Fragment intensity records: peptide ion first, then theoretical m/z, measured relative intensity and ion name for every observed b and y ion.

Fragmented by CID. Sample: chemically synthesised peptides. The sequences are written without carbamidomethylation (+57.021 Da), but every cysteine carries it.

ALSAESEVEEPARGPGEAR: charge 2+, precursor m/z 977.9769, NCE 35
343.198 (I=0.010) <b4>
375.199 (I=0.030) <y3>
432.220 (I=0.020) <y4>
455.746 (I=0.330) <y9(2+)>
472.240 (I=0.050) <b5>
520.268 (I=0.250) <y10(2+)>
529.273 (I=0.160) <y5>
559.272 (I=0.030) <b6>
584.789 (I=0.020) <y11(2+)>
586.294 (I=0.620) <y6>
634.323 (I=0.480) <y12(2+)>
685.333 (I=0.010) <b13(2+)>
688.315 (I=0.070) <b7>
698.844 (I=0.070) <y13(2+)>
742.395 (I=1.000) <y7>
787.383 (I=0.070) <b8>
806.882 (I=0.040) <y15(2+)>
813.433 (I=0.040) <y8>
842.400 (I=0.130) <y16(2+)>
855.402 (I=0.020) <b17(2+)>
885.916 (I=0.100) <y17(2+)>
890.921 (I=0.010) <b18(2+)>
910.485 (I=0.970) <y9>
916.426 (I=0.120) <b9>
942.458 (I=0.080) <y18(2+)>
1039.528 (I=0.330) <y10>
1045.468 (I=0.090) <b10>
1168.571 (I=0.040) <y11>
1213.558 (I=0.020) <b12>
1267.639 (I=0.050) <y12>
1369.659 (I=0.320) <b13>
1396.682 (I=0.020) <y13>
1426.681 (I=0.110) <b14>
1483.714 (I=0.030) <y14>
1580.755 (I=0.050) <b16>
1709.798 (I=0.640) <b17>
1780.835 (I=0.140) <b18>

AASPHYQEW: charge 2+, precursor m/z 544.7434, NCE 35
205.097 (I=0.420) <y1>
230.114 (I=0.050) <b3>
327.166 (I=0.010) <b4>
334.140 (I=0.110) <y2>
378.177 (I=0.010) <b7(2+)>
381.664 (I=0.020) <y5(2+)>
430.190 (I=0.020) <y6(2+)>
442.698 (I=0.260) <b8(2+)>
462.198 (I=0.060) <y3>
464.225 (I=0.200) <b5>
473.706 (I=0.410) <y7(2+)>
509.225 (I=0.110) <y8(2+)>
625.262 (I=0.060) <y4>
627.289 (I=0.050) <b6>
755.347 (I=0.430) <b7>
762.321 (I=0.030) <y5>
859.373 (I=0.150) <y6>
884.390 (I=1.000) <b8>
946.405 (I=0.270) <y7>

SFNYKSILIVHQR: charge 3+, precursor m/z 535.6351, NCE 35
175.119 (I=0.083) <y1>
220.622 (I=0.146) <y3(2+)>
235.108 (I=0.062) <b2>
270.156 (I=0.188) <y4(2+)>
303.178 (I=0.167) <y2>
326.698 (I=0.146) <y5(2+)>
349.151 (I=0.042) <b3>
383.240 (I=0.083) <y6(2+)>
440.236 (I=0.854) <y3>
477.258 (I=0.062) <b8(2+)>
483.298 (I=0.104) <y8(2+)>
512.214 (I=0.083) <b4>
539.305 (I=0.062) <y4>
547.346 (I=0.167) <y9(2+)>
583.334 (I=0.021) <b10(2+)>
628.877 (I=0.250) <y10(2+)>
640.309 (I=0.021) <b5>
652.389 (I=0.583) <y5>
685.899 (I=1.000) <y11(2+)>
715.893 (I=0.042) <b12(2+)>
727.341 (I=0.042) <b6>
759.433 (I=0.042) <y12(2+)>
765.473 (I=0.125) <y6>
840.425 (I=0.167) <b7>
878.557 (I=0.021) <y7>
953.509 (I=0.333) <b8>
965.589 (I=0.062) <y8>
1066.593 (I=0.146) <b9>
1165.662 (I=0.042) <b10>

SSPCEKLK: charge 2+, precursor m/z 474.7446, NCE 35
147.113 (I=0.020) <y1>
175.071 (I=0.030) <b2>
388.292 (I=1.000) <y3>
431.229 (I=0.040) <y7(2+)>
561.197 (I=0.010) <b5>
677.365 (I=0.020) <y5>
774.418 (I=0.160) <y6>
802.376 (I=0.030) <b7>